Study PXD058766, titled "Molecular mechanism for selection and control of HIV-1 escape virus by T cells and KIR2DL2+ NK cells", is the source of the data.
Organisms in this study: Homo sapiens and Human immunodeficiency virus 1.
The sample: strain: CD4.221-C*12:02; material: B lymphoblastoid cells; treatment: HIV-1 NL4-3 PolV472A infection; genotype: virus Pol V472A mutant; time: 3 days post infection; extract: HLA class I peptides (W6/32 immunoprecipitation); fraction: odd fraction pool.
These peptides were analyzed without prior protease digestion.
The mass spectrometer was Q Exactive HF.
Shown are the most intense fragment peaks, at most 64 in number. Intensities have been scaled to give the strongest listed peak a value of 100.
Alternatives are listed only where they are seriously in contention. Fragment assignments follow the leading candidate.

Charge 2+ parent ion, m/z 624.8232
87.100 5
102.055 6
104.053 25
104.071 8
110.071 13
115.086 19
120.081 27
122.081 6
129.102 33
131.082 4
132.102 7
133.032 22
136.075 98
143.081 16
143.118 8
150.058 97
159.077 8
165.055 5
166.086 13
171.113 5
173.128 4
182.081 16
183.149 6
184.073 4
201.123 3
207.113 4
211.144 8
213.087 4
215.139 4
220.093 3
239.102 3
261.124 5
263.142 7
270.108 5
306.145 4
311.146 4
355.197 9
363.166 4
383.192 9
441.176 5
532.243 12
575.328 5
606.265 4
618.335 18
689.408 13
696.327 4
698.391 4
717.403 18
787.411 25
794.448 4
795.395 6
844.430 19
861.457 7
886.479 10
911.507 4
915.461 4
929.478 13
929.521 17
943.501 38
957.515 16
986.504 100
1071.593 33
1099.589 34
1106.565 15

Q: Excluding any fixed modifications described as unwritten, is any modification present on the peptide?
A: Negative.

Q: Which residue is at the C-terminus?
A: M = methionine.

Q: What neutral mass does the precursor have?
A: First m/z − 1.00728, then × 2: 1247.632 Da.

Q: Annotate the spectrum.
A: 104.053 Imm-M | 115.086 a2 | 136.075 Imm-Y | 143.081 b2 | 143.118 internal GI-CO | 150.058 y1 | 171.113 internal GI | 213.087 internal PD | 263.142 y2 | 270.108 internal PDG | 306.145 b3 | 363.166 b4 | 383.192 internal PDGI | 532.243 y5 | 618.335 b6 | 689.408 a7 | 717.403 b7 | 787.411 y7 | 886.479 y8 | 929.478 b9 | 943.501 y9 | 986.504 b10 | 1071.593 a11 | 1099.589 b11 | 1106.565 y10

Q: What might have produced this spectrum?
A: AAYGVRVPDGIM 99%